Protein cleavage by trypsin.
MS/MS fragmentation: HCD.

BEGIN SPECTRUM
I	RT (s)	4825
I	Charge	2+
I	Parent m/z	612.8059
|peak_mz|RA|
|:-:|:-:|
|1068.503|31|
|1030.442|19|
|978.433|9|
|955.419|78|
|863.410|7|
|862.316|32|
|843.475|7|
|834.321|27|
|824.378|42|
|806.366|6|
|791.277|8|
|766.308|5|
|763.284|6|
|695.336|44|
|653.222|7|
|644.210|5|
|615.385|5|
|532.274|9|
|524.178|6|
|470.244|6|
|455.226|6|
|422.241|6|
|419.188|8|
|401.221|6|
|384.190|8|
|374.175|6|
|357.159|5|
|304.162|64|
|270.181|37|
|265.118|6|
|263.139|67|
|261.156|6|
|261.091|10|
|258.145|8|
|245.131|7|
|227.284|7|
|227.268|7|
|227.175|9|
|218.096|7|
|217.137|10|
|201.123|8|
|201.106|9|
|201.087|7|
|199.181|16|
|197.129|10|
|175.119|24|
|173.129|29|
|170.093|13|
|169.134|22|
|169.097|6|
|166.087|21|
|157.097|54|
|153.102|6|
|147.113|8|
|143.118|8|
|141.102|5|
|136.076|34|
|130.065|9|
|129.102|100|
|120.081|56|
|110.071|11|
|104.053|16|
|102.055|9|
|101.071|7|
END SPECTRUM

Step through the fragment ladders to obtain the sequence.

Neutral precursor mass: 1223.597 Da, from m/z 612.8059 at charge 2+.

The y ions, taken from the C-terminus, build up from water plus a proton (19.018):
y1 175.119: +156.101 = R
y2 304.162: +129.043 = E
y3 419.188: +115.026 = D
y4 532.274: +113.086 = L/I
y5 695.336: +163.062 = Y
y6 824.378: +129.042 = E
y7 955.419: +131.041 = M
y8 1068.503: +113.084 = L/I
MH+ minus the last y ion: 156.10 = a mass that would fit R, or G + V

b ions in order from the N-terminus, measured from a proton (1.007):
b 157.097: +156.090 = a mass that would fit R, or G + V
b 270.181: +113.084 = L/I
b 401.221: +131.040 = M

Together the steps give [156.090]LMEYLDER, with each open stretch written as its mass. L is written for L/I.

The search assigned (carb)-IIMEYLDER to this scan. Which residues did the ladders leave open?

156.090: (carb)-I, 156.090 by calculation
The whole peptide comes to 1223.586 Da, against 1223.597 measured.

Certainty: 90%
Ions assigned:
mz,ion
129.102,a1
955.419,y7
304.162,y2
157.097,b1
695.336,y5
824.378,y6
270.181,b2
136.076,imm(Y)
1068.503,y8
175.119,y1
104.053,imm(M)
261.091,internal ME
217.137,internal IM-CO
532.274,y4
102.055,imm(E)
419.188,y3
245.131,internal IM
806.366,y6-H2O
401.221,b3
374.175,internal IME